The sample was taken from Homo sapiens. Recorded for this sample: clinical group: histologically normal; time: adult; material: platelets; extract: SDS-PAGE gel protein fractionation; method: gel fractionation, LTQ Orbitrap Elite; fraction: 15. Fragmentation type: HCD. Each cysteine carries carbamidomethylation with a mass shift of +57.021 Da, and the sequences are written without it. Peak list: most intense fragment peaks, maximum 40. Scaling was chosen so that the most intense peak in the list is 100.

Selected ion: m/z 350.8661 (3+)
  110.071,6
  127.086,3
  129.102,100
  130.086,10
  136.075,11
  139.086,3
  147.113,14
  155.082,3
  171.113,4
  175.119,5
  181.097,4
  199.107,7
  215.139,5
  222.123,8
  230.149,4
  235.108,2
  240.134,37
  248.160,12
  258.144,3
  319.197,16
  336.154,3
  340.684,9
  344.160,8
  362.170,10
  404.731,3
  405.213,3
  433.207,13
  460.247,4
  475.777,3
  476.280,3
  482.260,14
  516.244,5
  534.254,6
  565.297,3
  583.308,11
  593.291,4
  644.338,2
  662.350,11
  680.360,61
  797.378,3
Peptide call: IEKPTYATK (high)
Modified residues: none
Molecular formula: C48H79N11O15
Calculated mass: 1049.5757 Da
Precursor error: +0.7 ppm
Protein: Actin-related protein 3 (ACTR3, P61158)
Residues: 67-75
Organism: Homo sapiens
Order taken from the database: I1-E2
Peak labels: 147.11 [y1]; 248.16 [y2]; 319.20 [y3]; 482.26 [y4]; 583.31 [y5]; 680.36 [y6]; 340.68 [y6++]; 404.73 [y7++]; 129.10 [y1-H2O]; 130.09 [y1-NH3]; 230.15 [y2-H2O]; 565.30 [y5-H2O]; 662.35 [y6-H2O]; 460.25 [y8-H2O++]; 215.14 [a2]; 171.11 [PT-CO internal]; 181.10 [PT-H2O internal]; 199.11 [PT internal]; 235.11 [YA internal]; 240.13 [EK-H2O internal]; 258.14 [EK internal]; 336.15 [TYA internal]; 344.16 [PTY-H2O internal]; 362.17 [PTY internal]; 433.21 [PTYA internal]; 534.25 [PTYAT internal]; 136.08 [Y immonium]